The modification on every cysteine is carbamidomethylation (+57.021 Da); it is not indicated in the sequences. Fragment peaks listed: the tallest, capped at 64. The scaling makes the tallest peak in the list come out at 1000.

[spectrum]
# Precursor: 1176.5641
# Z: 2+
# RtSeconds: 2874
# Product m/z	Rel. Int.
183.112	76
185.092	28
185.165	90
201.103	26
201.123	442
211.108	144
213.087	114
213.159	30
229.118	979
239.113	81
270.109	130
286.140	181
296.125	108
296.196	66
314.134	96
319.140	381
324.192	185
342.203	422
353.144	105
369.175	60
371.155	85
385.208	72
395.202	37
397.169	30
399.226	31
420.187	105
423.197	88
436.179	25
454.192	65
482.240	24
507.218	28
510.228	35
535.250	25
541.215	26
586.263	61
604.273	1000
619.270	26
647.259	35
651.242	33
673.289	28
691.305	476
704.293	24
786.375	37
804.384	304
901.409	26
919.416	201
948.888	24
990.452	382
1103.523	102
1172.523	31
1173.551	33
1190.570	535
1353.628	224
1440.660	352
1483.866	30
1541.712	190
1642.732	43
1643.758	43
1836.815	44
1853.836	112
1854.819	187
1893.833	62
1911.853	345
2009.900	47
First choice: EVIVGPDTTSYSLADLSPSTHY
How sure: near certain, 99%
Chemical formula: C104H158N24O38
Calculated monoisotopic mass: 2351.1169 Da
Precursor error: -1.4 ppm
Bonds covered: 17 of 21
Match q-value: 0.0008
Protein: Tenascin (Tnc, Q80YX1)
Observed mass: 2351.114 Da
Cleavage: one end was not made by the enzyme
Order not shown by the fragments: E1-V2, P6-T8, H21-Y22
Peaks accounted for:
* 319.14 = y2 +HY
* 420.19 = y3 +T
* 507.22 = y4 +S
* 604.27 = y5 +P
* 691.31 = y6 +S
* 804.38 = y7 +L
* 919.42 = y8 +D
* 990.45 = y9 +A
* 1103.52 = y10 +L
* 1190.57 = y11 +S
* 1353.63 = y12 +Y
* 1440.66 = y13 +S
* 1541.71 = y14 +T
* 1854.82 = y17 +PDT
* 1911.85 = y18 +G
* 229.12 = b2 +EV
* 342.20 = b3 +I
* 586.26 = y5-18
* 673.29 = y6-18
* 786.38 = y7-18
* 901.41 = y8-18
* 1836.82 = y17-18
* 1893.83 = y18-18
* 211.11 = b2-18
* 324.19 = b3-18
* 201.12 = a2
* 185.09 = internal-SP
* 185.17 = internal-VI-28
* 213.09 = internal-PD
* 213.16 = internal-VI
* 239.11 = internal-TH
* 270.11 = internal-GPD
* 286.14 = internal-PST
* 296.13 = internal-PDT-18
* 314.13 = internal-PDT
* 369.18 = internal-VGPD
* 371.16 = internal-GPDT
* 385.21 = internal-LSPS
* 423.20 = internal-PSTH

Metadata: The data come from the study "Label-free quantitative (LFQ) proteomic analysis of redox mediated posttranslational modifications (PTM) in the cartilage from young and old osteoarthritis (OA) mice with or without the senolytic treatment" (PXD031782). Taxon: Mus musculus. Sample details: strain: C57BL/6; material: knee joint cartilage; health: osteoarthritis (anterior cruciate ligament transection). Proteolytic enzyme: trypsin. Data were collected on Q Exactive HF.